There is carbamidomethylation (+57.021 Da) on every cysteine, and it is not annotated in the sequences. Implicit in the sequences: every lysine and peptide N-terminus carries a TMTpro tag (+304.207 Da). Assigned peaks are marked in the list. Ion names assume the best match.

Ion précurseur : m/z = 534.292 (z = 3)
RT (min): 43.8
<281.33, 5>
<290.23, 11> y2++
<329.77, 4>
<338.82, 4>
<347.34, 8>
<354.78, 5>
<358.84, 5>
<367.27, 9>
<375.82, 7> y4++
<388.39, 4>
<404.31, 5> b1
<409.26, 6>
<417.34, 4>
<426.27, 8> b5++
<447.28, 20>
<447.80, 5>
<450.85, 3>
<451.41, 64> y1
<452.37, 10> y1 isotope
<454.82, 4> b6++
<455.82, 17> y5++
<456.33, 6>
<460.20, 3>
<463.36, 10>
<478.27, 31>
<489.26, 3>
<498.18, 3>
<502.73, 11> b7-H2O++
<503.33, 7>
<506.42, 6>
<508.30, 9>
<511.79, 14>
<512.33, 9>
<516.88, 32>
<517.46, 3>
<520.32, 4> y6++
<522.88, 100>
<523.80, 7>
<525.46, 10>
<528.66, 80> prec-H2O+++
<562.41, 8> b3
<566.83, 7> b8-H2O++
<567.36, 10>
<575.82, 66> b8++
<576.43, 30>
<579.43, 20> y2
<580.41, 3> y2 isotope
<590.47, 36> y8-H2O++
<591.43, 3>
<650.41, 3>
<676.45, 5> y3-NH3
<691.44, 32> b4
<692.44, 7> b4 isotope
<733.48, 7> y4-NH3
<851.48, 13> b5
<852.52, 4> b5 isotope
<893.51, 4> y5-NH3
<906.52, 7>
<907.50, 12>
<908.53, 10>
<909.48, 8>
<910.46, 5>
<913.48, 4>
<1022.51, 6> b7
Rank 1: VGTECGNQK
How sure: firm
Could also be: n/a
Modified residues: only the fixed ones; Chemical formula: C54[13C]14H115N15[15N]4O22S; Monoisotopic mass: 1599.8536 Da; Matched intensity: 51%; Bonds covered: 7 of 8; Protein's organism: Homo sapiens; Measured neutral mass: 1599.854 Da; Residues whose order the peaks leave open: G2-T3

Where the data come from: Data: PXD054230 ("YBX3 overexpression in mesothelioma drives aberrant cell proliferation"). Species sampled: Homo sapiens. Experimental condition: material: cultured cells; extract: OOPS interface (RNA-bound proteins); mixed conditions: mesothelioma patient-derived cell lines 7T, 8T, 13T and healthy primary control cells. Proteins were digested with trypsin. Instrument = Orbitrap Fusion Lumos; fragmentation = CID. The fragment scans are low resolution (about ±0.5 m/z).